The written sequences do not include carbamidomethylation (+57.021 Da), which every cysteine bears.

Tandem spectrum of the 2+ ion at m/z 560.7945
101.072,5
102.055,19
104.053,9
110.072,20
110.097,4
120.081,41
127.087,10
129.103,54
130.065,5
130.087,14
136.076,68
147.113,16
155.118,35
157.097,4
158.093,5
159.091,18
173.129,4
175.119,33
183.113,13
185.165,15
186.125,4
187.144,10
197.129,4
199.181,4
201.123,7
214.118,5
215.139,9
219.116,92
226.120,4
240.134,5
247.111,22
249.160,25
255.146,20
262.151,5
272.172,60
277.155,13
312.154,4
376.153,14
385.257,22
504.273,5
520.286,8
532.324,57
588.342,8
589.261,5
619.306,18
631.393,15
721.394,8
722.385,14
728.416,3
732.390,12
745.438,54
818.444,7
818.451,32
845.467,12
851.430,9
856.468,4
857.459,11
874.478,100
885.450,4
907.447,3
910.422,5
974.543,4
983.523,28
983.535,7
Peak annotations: 175.119: y1 +R | 272.172: y2 +P | 385.257: y3 +I | 532.324: y4 +F | 631.393: y5 +V | 745.438: y6 +N | 874.478: y7 +E | 247.111: b2 +M[Oxidation]V | 376.153: b3 +E | 589.261: b5 +NV | 158.093: y1-17 | 255.146: y2-17 | 728.416: y6-17 | 856.468: y7-18 | 857.459: y7-17 | 183.113: b2-64 | 312.154: b3-64 | 219.116: a2 | 186.125: internal NV-28 | 214.118: internal NV | 102.055: immonium E | 104.053: immonium M | 120.081: immonium F
Suggested sequence: M[Oxidation]VENVFIPR (high, 99%)
Molecular formula: C50H81N13O14S | Error: -0.2 ppm | Backbone bonds with an ion: 7 of 8 | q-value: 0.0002 | Protein: H(+)-transporting two-sector ATPase (Tb04.5E12.370, Q580D6) | Location: 108-116 | Observed mass: 1119.574 Da | Residues the ladder does not order: M1-V2

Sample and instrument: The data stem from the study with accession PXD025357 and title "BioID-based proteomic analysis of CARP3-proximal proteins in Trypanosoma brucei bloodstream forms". Sample species: Trypanosoma brucei. Conditions of this sample: material: cells; time: bloodstream form. The peptides result from digestion with trypsin. The data come from Q Exactive. Fragment m/z values are singly charged equivalents where a charge could be assigned, and as recorded otherwise.